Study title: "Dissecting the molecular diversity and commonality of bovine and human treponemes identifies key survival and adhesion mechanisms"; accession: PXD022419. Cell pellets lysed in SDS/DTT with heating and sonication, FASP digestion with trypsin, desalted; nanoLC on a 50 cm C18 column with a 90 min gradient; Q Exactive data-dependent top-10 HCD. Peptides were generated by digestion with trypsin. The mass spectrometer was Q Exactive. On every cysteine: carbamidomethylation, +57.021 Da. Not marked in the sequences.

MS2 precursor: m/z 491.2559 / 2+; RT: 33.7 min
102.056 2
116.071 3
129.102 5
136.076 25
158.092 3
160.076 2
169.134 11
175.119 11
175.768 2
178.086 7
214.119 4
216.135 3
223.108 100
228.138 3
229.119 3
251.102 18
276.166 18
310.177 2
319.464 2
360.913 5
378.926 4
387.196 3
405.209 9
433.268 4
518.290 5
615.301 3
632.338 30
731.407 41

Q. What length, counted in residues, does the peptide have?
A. 8 residues long.

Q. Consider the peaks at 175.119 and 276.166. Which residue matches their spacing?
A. The gap amounts to 101.047; the matching residue is threonine (T) at residue mass 101.048.

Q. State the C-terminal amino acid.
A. Arginine, written R.

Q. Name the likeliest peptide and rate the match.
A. SYVNLETR (prob. 0.99)

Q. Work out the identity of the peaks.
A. Imm-E (102.06); Imm-Y (136.08); y1-NH3 (158.09); y1 (175.12); internal VN (214.12); a2 (223.11); b2 (251.10); y2 (276.17); y3-H2O (387.20); y3 (405.21); y4 (518.29); y5-NH3 (615.30); y5 (632.34); y6 (731.41)

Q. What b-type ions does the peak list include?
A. b2.

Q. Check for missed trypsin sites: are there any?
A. No site was missed.

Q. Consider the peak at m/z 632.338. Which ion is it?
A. It is y5 at m/z 632.338: the last 5 residues (NLETR), charge 1+.

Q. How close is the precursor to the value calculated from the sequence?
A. The theoretical value, m/z 491.2536, yields a relative error of +4.6 ppm.